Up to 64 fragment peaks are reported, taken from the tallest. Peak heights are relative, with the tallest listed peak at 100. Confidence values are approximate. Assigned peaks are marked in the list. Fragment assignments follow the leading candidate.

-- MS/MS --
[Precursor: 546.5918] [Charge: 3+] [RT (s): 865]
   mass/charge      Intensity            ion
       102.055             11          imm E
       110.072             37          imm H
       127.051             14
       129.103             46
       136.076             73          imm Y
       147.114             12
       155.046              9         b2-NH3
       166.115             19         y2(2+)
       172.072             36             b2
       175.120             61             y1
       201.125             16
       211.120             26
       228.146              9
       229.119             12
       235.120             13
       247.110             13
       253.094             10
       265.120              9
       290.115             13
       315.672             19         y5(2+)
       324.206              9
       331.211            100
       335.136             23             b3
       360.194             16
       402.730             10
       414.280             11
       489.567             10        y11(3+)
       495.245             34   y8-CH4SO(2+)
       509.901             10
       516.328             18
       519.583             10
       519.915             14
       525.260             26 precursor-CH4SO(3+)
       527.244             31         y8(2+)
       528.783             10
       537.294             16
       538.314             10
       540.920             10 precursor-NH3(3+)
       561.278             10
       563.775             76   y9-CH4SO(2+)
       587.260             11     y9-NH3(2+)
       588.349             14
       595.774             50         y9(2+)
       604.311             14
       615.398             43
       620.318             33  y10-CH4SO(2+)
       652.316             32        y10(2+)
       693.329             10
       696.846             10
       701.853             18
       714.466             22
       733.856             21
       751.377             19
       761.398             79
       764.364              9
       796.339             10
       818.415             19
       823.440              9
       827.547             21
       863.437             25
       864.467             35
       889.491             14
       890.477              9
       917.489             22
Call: GNYLHFM[+15.9949]ESPDRR - 0.99
Formula: C70H104N22O22S | Precursor mass error: +7.3 ppm | Bonds covered: 7 of 12 | Protein match: Oligopeptidase F (DEACI_1797, A0A8S0WN92) | Location: 200-212 | Species: Acididesulfobacillus acetoxydans | Measured neutral mass: 1636.754 Da
Another precursor seems to contribute: ARLFGTDGVR (2+, m/z 546.30): 228.146 [b2], 331.211 [y3], 604.311 [y6], 751.377 [y7], 761.398 [b7], 818.415 [b8], 864.467 [y8], 917.489 [b9]

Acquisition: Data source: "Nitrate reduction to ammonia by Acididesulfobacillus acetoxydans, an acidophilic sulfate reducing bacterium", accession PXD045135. The specimen is from Acididesulfobacillus acetoxydans. Cells sonicated, proteins reduced, alkylated, captured by protein aggregation capture, trypsin digested, C8 cleanup; nanoLC EASY-nLC1000 C18 50 min gradient, Orbitrap Exploris 480 DDA, MaxQuant LFQ. The sample: strain: DSM 29876; material: cells; medium: anoxic basal medium with glycerol and yeast extract; time: mid-exponential phase; treatment: nitrate as electron acceptor (20 mM nitrate). Digestion enzyme: trypsin. The peptide ions were fragmented by HCD; the mass spectrometer was Orbitrap Exploris 480.